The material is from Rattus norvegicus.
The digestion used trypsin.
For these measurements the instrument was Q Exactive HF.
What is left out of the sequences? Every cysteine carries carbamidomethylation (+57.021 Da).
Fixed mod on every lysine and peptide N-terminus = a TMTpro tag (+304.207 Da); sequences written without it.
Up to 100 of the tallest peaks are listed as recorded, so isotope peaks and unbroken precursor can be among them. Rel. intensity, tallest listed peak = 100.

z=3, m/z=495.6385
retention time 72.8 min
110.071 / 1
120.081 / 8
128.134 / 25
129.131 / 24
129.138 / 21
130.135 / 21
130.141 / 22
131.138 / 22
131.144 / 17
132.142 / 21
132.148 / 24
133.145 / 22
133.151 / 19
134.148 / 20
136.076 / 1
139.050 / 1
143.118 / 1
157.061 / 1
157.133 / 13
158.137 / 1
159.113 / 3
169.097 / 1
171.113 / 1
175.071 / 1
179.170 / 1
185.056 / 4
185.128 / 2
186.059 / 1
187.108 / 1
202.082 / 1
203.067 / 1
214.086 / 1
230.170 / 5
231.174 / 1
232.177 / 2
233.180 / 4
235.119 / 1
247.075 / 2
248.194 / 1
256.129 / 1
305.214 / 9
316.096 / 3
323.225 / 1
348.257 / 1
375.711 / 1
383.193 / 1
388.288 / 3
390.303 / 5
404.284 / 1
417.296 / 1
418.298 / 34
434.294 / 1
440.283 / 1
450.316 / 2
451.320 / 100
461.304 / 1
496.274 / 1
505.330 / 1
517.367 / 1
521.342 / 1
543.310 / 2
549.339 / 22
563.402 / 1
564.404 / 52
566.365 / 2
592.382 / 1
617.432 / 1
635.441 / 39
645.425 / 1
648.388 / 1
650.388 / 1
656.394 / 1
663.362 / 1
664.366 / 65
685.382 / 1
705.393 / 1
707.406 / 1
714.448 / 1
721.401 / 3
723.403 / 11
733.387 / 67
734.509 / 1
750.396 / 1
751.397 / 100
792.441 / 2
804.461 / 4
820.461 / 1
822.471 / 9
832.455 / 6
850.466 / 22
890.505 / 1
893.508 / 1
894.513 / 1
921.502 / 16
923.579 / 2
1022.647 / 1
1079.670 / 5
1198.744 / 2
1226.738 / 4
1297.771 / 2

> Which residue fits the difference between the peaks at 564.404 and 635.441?
The gap equals 71.037 and corresponds to alanine (A), which has a residue mass of 71.037.

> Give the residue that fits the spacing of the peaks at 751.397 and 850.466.
A gap of 99.069 fits valine (V), residue mass 99.068.

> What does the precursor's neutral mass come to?
It is 1483.894 Da, since (m/z − 1.00728) × 3 gives that value.

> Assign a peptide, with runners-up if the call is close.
{"LMDSVALK": "99%"}

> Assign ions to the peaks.
128.13 = reporter ion; 129.13 = reporter ion; 129.14 = reporter ion; 130.14 = reporter ion; 130.14 = reporter ion; 131.14 = reporter ion; 131.14 = reporter ion; 132.14 = reporter ion; 132.15 = reporter ion; 133.15 = reporter ion; 133.15 = reporter ion; 134.15 = reporter ion; 143.12 = internal VA-28; 157.13 = internal AL-28; 158.14 = internal AL-28 isotope; 159.11 = internal SV-28; 169.10 = internal SV-18; 171.11 = internal VA; 175.07 = internal DS-28; 185.06 = internal DS-18; 185.13 = internal AL; 186.06 = internal DS-18 isotope; 187.11 = internal SV; 203.07 = internal DS; 247.08 = internal MD; 305.21 = whole tag; 390.30 = a1; 418.30 = b1; 434.29 = y1-17; 451.32 = y1; 521.34 = a2; 549.34 = b2; 564.40 = y2; 617.43 = y3-18; 635.44 = y3; 664.37 = b3; 723.40 = a4; 733.39 = b4-18; 734.51 = y4; 751.40 = b4; 822.47 = a5; 832.46 = b5-18; 850.47 = b5; 893.51 = a6; 921.50 = b6

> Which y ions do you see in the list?
y1, y2, y3 and y4.

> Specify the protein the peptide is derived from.
CXXC motif containing zinc binding protein (Czib, Q498R7), residues 48 to 55 (other genes whose proteins hold it: 1).

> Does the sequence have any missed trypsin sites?
No missed cleavages.